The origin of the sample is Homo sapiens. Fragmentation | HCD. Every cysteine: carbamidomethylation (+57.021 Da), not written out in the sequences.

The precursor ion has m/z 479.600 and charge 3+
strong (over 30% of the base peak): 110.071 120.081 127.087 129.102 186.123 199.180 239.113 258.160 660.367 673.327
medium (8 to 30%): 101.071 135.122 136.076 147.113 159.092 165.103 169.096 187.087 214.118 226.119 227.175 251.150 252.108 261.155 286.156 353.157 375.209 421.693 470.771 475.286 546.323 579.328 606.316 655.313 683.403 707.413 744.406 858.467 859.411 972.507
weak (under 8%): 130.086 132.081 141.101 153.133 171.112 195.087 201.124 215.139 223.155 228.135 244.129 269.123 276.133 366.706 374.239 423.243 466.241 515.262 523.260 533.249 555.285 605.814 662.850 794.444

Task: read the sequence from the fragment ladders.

From precursor m/z 479.600 and charge 3+, the neutral mass comes to 1435.778 Da.

y ladder from the C-terminus, baseline water + proton = 19.018:
y1 147.113: +128.095 = K
y2 261.155: +114.042 = N
y3 374.239: +113.084 = L/I
y4 475.286: +101.047 = T
y5 546.323: +71.037 = A
y6 660.367: +114.044 = N
y8 858.467: +198.100 = a gap that could be P + T
y9 972.507: +114.040 = N
The last y ion falls 464.28 short of MH+, which corresponds to an unresolved gap

Stepping through the b ions from the N-terminus, beginning from a proton (1.007):
b2 227.175: +226.168 = a gap consistent with L/I + L/I
b ion 579.328: +352.153 = an unresolved gap

Given the precursor mass, the b ion at 227.175 and the y ion at 972.507 break bonds that are 238.11 apart: a gap that could be H + T

Together the steps give {226.168}{238.11}N{198.100}NATLNK, with each open stretch written as its mass. Read L as L or I.

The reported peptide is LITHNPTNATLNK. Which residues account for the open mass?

226.168 = LI (calculated 226.168)
238.11 = TH (calculated 238.107)
198.100 = PT (calculated 198.100)
The whole peptide comes to 1435.778 Da, against 1435.778 measured.

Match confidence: high, 99%
Ion assignments: {"y1": 147.11, "y2": 261.16, "y3": 374.24, "y4": 475.29, "y5": 546.32, "y6": 660.37, "y8": 858.47, "y9": 972.51, "y10²⁺": 555.29, "y11²⁺": 605.81, "b2": 227.18, "b5": 579.33, "y1-H2O": 129.10, "y1-NH3": 130.09, "y2-NH3": 244.13, "a2": 199.18, "internal-THN": 353.16, "internal-ITHN": 466.24, "immonium H": 110.07}